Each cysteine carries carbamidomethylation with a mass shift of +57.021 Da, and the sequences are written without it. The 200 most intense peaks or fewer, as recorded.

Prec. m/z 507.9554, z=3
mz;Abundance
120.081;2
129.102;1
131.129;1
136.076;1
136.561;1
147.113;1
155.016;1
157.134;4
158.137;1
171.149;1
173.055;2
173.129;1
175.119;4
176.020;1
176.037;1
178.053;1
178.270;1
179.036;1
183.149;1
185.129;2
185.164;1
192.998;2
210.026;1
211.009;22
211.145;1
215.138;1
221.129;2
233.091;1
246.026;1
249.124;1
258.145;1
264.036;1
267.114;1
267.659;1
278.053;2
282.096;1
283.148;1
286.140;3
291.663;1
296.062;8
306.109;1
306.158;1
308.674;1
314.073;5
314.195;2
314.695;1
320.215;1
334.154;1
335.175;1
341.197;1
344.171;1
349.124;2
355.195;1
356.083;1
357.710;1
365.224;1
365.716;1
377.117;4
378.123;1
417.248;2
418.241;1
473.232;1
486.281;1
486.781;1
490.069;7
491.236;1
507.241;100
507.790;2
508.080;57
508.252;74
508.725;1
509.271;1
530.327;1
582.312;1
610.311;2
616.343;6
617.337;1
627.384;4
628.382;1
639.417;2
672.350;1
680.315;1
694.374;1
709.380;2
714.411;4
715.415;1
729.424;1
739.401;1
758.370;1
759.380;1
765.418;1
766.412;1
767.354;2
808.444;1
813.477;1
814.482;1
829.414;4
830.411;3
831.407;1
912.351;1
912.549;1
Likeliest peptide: KHNMVVVSPILER - high, 99%
PTMs: none | Formula: C67H116N20O18S | Mass error: -3.5 ppm | Share of listed intensity explained: 7% | Bond coverage: 7 of 12 | Protein's organism: Mus musculus
Interpreted peaks: y(1)+ = 175.119; y(3)+ = 417.248; y(4)+ = 530.327; y(5)+ = 627.384; y(5)++ = 314.195; y(6)+ = 714.411; y(6)++ = 357.710; y(7)+ = 813.477; y(8)+ = 912.549; b(5)+ = 610.311; b(6)+ = 709.380; b(6)++ = 355.195; b(7)+ = 808.444; y(5)++ iso1 = 314.695; y(5)+ iso1 = 628.382; y(6)+ iso1 = 715.415; y(7)+ iso1 = 814.482

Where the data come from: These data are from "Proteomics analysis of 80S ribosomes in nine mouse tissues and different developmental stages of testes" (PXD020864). Species of origin: Mus musculus. The sample: material: liver; time: adult; extract: 80S ribosome (monosome) proteins. The protease used was trypsin. Mass spectrometer Orbitrap Fusion Lumos, fragmentation HCD.